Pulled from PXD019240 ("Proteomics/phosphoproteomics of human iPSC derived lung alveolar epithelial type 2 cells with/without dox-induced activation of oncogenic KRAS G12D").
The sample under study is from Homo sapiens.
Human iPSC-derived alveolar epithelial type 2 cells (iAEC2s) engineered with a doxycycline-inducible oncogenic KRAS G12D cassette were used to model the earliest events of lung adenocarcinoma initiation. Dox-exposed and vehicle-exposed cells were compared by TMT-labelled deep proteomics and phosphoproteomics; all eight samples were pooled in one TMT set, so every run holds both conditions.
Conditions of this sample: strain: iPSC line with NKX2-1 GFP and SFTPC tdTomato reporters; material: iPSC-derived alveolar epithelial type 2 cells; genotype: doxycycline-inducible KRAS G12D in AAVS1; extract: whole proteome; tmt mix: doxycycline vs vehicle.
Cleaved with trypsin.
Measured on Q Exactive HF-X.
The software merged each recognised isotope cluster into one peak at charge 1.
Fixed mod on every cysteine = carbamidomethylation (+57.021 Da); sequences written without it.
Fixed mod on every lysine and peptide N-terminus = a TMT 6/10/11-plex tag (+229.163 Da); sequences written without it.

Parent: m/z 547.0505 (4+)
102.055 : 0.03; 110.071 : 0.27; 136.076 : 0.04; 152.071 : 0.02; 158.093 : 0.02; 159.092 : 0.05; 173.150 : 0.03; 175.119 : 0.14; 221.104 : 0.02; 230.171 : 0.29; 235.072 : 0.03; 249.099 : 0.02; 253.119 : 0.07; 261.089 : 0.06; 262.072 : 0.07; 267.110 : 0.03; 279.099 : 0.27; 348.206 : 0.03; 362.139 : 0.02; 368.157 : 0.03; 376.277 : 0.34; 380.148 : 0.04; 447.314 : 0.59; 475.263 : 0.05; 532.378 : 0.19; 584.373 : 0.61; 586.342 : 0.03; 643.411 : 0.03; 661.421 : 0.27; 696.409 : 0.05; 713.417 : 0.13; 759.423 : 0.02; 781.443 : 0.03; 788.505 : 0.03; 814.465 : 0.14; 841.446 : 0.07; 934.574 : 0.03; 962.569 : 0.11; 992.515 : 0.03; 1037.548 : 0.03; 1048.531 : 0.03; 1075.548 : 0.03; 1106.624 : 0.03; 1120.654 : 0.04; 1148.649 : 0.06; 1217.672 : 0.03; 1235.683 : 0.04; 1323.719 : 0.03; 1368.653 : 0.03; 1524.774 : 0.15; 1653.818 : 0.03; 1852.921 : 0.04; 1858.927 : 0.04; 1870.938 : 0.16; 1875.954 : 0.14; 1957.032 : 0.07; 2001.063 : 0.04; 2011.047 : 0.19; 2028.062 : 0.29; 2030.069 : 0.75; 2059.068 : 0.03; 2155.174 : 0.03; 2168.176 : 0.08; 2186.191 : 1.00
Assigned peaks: 230.171 whole tag; 661.421 y(3); 532.378 y(2); 1524.774 b(10); 175.119 y(1); 962.569 b(5); 1148.649 b(6); 159.092 immonium W; 1120.654 a(6); 1235.683 b(7); 1037.548 y(7); 934.574 a(5); 788.505 b(3); 643.411 y(3)-H2O; 1653.818 b(11); 1217.672 b(7)-H2O; 102.055 immonium E; 759.423 y(4)-NH3; 158.093 y(1)-NH3
Best match: SNKSSWSSSDEKR
ID confidence: 0.99
Formula: C84[13C]12H156N23[15N]3O31 | Calculated monoisotopic mass: 2184.1743 Da | Intensity explained: 20% | Cleavages seen: 7 of 12 | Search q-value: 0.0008 | From protein: MYND-type zinc finger-containing chromatin reader ZMYND8 (ZMYND8, Q9ULU4) | Protein positions: 1146-1158 | Species: Homo sapiens | Order not fixed by the main ion series: S1-K3, S8-D10